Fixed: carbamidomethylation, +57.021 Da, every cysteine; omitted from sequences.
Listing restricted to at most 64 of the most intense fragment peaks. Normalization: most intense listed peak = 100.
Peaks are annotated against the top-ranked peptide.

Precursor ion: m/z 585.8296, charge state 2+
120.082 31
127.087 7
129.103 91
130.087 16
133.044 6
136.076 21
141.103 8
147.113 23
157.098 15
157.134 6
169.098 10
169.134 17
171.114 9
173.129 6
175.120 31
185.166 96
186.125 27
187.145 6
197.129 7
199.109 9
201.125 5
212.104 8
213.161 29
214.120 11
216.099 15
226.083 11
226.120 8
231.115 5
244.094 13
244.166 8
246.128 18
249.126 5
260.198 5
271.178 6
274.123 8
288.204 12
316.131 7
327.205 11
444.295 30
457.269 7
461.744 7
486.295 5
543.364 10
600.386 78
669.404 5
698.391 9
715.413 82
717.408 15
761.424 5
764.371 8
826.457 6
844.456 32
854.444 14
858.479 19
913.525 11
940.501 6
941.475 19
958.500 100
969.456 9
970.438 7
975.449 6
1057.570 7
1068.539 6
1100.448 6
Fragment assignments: internal-GV-CO (129.103), internal-GV (157.098), y1 (175.120), a2 (185.166), internal-VN-CO (186.125), b2 (213.161), internal-VN (214.120), internal-NE-CO (216.099), internal-NE-H2O (226.083), internal-NE (244.094), y2-NH3 (271.178), y2 (288.204), b3 (327.205), y4 (444.295), y5 (543.364), y6 (600.386), y7-NH3 (698.391), y7 (715.413), y8 (844.456), y9-NH3 (941.475), y9 (958.500), y10 (1057.570)
Matches:
  LVNEN(deam)GVGVIR (high)
Mods: deamidation on N5
Theoretical neutral mass: 1169.6404 Da
Error: +3.6 ppm
Cleavages seen: 9 of 10
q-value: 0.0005
Precursor neutral mass: 1169.645 Da

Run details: The material is from Arabidopsis thaliana. Recorded for this sample: strain: Col-0; genotype: wild type; material: seedlings (cotyledons); treatment: none (no lincomycin); time: 6 days after sowing; extract: soluble protein fraction. Digestion protease: trypsin. Analysis was carried out on Q Exactive.